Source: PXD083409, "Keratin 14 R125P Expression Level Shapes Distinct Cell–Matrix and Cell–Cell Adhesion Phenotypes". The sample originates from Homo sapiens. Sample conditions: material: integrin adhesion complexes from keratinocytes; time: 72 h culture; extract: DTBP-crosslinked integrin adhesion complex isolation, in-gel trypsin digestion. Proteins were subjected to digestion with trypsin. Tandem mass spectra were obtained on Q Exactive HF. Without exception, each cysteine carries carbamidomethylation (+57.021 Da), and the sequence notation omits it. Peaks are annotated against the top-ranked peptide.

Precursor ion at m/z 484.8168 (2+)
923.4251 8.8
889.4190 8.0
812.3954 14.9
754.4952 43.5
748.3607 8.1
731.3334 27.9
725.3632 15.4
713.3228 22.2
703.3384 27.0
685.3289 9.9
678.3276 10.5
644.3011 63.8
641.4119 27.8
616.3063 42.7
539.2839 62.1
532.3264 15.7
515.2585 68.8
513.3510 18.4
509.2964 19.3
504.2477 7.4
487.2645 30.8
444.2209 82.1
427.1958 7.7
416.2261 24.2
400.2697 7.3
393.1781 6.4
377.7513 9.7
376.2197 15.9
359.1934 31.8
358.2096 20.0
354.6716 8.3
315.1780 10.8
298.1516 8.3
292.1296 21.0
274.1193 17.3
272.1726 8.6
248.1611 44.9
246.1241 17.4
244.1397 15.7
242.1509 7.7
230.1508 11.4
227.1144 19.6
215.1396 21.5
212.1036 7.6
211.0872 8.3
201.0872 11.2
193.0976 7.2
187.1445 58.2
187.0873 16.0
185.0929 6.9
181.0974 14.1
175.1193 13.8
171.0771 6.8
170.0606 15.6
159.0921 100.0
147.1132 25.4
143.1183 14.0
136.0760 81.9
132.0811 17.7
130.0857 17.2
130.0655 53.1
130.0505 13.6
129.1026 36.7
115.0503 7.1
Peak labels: 175.1193 = y1, 187.1445 = a2, 215.1396 = b2, 272.1726 = y2, 377.7513 = y6^2, 400.2697 = y3, 513.3510 = y4, 641.4119 = y5, 754.4952 = y6
Candidates:
* TIIQLKPR: 0.90
Mods: none; Molecular formula: C44H81N13O11; Calculated monoisotopic mass: 967.6179 Da; Precursor error: +1.2 ppm; Matched intensity: 14%; Protein: Dystonin (DST, Q03001); Residues: 873-880; Taxon: Homo sapiens